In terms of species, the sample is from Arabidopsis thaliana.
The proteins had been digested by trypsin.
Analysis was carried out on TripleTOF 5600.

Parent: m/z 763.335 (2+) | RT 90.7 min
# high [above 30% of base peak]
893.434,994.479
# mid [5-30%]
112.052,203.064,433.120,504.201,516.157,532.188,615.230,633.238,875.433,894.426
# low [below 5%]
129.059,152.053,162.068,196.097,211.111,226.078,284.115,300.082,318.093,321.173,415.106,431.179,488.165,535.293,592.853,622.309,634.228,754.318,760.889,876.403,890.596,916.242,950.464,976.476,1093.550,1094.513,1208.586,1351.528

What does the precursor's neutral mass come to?
M = (m/z − 1.00728) × 2 = 1524.655 Da.

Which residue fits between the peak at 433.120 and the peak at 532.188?
A difference of 99.068 is observed; it matches valine (V), residue mass 99.068.

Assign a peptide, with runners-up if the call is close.
DSDDVTPSSSSSSVR, firm, 99%

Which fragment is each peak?
- b2+, 203.064
- b3-H2O+, 300.082
- b3+, 318.093
- b4-H2O+, 415.106
- internal DDVT, 431.179
- b4+, 433.120
- b5+, 532.188
- y5+, 535.293
- b6-H2O+, 615.230
- y6+, 622.309
- b6+, 633.238
- parent-H2O++, 754.318
- y9-H2O+, 875.433
- y9-NH3+, 876.403
- y9+, 893.434
- y10-H2O+, 976.476
- y10+, 994.479
- y11+, 1093.550
- y12+, 1208.586
- b14+, 1351.528